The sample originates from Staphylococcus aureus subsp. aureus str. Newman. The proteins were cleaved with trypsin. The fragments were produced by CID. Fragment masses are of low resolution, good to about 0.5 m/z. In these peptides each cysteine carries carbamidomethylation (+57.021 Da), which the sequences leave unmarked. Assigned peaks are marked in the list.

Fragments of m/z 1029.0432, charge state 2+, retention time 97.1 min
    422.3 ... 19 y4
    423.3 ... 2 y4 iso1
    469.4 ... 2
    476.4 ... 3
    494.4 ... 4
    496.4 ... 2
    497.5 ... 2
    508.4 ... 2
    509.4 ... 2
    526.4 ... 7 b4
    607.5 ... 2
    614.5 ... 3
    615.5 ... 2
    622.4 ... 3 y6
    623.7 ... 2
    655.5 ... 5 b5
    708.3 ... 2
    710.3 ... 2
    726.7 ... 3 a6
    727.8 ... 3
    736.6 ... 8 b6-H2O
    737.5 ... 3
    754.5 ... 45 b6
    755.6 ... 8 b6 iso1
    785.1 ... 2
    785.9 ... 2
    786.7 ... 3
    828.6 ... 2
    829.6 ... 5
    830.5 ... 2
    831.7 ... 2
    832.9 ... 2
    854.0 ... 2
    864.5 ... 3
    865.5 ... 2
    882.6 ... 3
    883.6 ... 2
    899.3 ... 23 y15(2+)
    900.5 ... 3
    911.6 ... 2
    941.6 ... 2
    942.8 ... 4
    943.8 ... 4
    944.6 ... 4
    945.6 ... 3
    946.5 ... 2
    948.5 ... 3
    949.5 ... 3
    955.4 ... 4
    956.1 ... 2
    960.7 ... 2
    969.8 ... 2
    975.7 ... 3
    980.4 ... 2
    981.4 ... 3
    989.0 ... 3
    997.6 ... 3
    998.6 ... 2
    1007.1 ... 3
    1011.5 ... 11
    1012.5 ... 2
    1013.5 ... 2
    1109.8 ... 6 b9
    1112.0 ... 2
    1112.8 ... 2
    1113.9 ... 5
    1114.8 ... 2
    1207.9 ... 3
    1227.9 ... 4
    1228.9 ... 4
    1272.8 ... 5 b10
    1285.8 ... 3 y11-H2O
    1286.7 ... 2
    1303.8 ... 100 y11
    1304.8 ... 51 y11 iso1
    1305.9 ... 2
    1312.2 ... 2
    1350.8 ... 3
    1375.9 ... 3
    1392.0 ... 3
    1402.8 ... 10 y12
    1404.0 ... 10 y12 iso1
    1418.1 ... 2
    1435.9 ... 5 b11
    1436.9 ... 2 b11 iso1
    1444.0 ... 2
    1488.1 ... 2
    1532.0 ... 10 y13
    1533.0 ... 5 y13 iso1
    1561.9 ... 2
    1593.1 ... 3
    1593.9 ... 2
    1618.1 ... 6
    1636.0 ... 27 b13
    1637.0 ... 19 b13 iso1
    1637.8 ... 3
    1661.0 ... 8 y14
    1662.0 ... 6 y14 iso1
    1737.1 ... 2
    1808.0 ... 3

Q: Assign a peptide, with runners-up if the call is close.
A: FLK(+8)EEVPEEYYTVPLGK(+8) (confidence 99%)